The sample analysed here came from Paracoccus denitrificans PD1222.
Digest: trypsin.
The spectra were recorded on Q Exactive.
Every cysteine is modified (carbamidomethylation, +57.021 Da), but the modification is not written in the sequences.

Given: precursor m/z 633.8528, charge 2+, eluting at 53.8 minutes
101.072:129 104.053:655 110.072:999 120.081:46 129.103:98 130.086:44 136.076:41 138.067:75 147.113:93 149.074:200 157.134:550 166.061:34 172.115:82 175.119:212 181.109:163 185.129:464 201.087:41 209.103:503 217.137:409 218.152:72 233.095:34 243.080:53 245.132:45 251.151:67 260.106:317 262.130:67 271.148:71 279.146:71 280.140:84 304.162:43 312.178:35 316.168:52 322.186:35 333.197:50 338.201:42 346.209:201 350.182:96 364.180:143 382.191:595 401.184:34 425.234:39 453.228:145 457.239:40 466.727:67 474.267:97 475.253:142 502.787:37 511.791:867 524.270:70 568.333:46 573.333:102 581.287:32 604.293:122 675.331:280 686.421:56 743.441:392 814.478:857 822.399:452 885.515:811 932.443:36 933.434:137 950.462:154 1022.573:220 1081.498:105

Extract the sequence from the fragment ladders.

The precursor at m/z 633.8528, charge 2+, has a neutral mass of 1265.691 Da.

Start at 19.018 (water plus a proton) and follow the y series from the C-terminus:
y1 175.119: +156.101 = R
y2 304.162: +129.043 = E
y4 474.267: +170.105 = a gap that may be A + V, or G + L/I (this step gives no order)
y5 573.333: +99.066 = V
y6 686.421: +113.088 = L/I
y7 743.441: +57.020 = G
y8 814.478: +71.037 = A
y9 885.515: +71.037 = A
y10 1022.573: +137.058 = H
Whole peptide (MH+) minus the last y ion: 244.13 = a gap that may be F + P, or L/I + M (this step gives no order)

b ladder (N-terminus first), start = proton (1.007):
b2 245.132: +244.125 = a gap that may be F + P, or L/I + M (this step gives no order)
b3 382.191: +137.059 = H
b4 453.228: +71.037 = A
b5 524.270: +71.042 = A
b6 581.287: +57.017 = G

The steps fix [244.125]HAAGLV[170.105]ER, where a mass stands for residues that they leave open. I and L are not distinguished.

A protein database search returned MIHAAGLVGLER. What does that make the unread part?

Gap 244.125 -> MI (244.125)
Gap 170.105 -> GL (170.106)
Calculated mass 1265.691 Da; observed 1265.691 Da.

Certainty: firm, 99%
Peak assignments: 175.119 = y1 | 304.162 = y2 | 474.267 = y4 | 573.333 = y5 | 686.421 = y6 | 743.441 = y7 | 814.478 = y8 | 885.515 = y9 | 1022.573 = y10 | 511.791 = y10²⁺ | 568.333 = y11²⁺ | 245.132 = b2 | 382.191 = b3 | 453.228 = b4 | 524.270 = b5 | 581.287 = b6 | 457.239 = y4-NH3 | 502.787 = y10-H2O²⁺ | 364.180 = b3-H2O | 217.137 = a2 | 425.234 = a4 | 181.109 = HA-CO internal | 209.103 = HA internal | 251.151 = IH internal | 280.140 = HAA internal | 322.186 = IHA internal | 104.053 = Imm-M | 110.072 = Imm-H
Likely interfering peptide: ALMQFAEEGAAK (2+, m/z 633.31): 147.113 = y1 | 185.129 = b2 | 218.152 = y2 | 316.168 = b3 | 346.209 = y4 | 475.253 = y5 | 604.293 = y6 | 675.331 = y7 | 822.399 = y8 | 950.462 = y9 | 1081.498 = y10